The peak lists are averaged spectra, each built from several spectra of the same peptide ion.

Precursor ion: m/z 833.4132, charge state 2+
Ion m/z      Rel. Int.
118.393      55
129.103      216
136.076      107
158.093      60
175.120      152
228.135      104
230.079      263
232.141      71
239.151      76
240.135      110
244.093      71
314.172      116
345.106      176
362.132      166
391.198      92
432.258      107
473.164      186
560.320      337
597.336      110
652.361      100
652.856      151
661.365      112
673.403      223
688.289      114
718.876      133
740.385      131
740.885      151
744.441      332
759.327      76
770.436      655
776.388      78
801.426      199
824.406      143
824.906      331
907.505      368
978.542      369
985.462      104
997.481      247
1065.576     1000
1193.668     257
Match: NDDQKSAYALGASLGR
ID confidence: almost certain
Modifications: none | Formula: C69H112N22O26 | Bond coverage: 13 of 15 | From protein: FKBP-type peptidyl-prolyl cis-trans isomerase FkpA (fkpA, P45523) | Position in protein: 43-58 | Residues whose order the peaks leave open: G11-A12, S13-L14
Fragment matches: 136.08: imm Y, 158.09: y1-NH3, 175.12: y1, 230.08: b2, 232.14: y2, 244.09: int(DQ), 345.11: b3, 432.26: y4, 473.16: b4, 560.32: y6, 597.34: y12++, 652.36: y13-H2O++, 652.86: y13-NH3++, 661.37: y13++, 673.40: y7, 688.29: b6, 718.88: y14++, 744.44: y8, 759.33: b7, 776.39: y15++, 824.41: p-H2O++, 824.91: p-NH3++, 907.51: y9, 978.54: y10, 1065.58: y11, 1193.67: y12

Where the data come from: Organism of origin: Escherichia coli. Fragmented by HCD.